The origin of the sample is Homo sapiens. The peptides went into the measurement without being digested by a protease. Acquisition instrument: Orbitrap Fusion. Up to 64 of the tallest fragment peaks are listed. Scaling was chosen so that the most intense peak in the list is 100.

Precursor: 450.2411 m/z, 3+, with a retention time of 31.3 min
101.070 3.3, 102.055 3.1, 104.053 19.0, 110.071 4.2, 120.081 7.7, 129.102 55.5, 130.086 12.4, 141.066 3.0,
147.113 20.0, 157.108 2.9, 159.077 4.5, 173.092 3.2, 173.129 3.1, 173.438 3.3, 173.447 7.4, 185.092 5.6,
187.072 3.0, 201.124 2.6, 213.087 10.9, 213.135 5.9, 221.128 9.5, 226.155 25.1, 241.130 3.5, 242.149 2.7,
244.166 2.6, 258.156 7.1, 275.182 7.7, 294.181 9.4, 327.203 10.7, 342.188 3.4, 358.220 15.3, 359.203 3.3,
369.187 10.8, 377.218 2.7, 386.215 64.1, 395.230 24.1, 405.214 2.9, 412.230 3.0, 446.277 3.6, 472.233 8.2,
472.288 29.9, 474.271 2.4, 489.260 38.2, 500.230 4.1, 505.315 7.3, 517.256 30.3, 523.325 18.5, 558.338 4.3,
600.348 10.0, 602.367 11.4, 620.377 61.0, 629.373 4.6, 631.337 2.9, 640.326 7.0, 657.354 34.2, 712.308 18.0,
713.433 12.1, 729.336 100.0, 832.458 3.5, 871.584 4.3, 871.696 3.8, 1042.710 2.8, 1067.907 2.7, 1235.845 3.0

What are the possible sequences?
RTQMPDPKTFK
ID confidence: 99%

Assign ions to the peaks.
147.113 [y1+ +K], 294.181 [y2+ +F], 395.230 [y3+ +T], 523.325 [y4+ +K], 620.377 [y5+ +P], 832.458 [y7+ +PD], 258.156 [b2+ +RT], 386.215 [b3+ +Q], 517.256 [b4+ +M], 729.336 [b6+ +PD], 129.102 [y1-H2O+], 130.086 [y1-NH3+], 377.218 [y3-H2O+], 505.315 [y4-H2O+], 602.367 [y5-H2O+], 359.203 [y6-H2O++], 241.130 [b2-NH3+], 369.187 [b3-NH3+], 500.230 [b4-NH3+], 712.308 [b6-NH3+], 358.220 [a3+], 489.260 [a4+], 185.092 [internal-PD-CO], 213.087 [internal-PD], 226.155 [internal-PK], 327.203 [internal-PKT], 474.271 [internal-PKTF], 101.070 [immonium Q], 104.053 [immonium M], 120.081 [immonium F]

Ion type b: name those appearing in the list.
b2, b3, b4 and b6.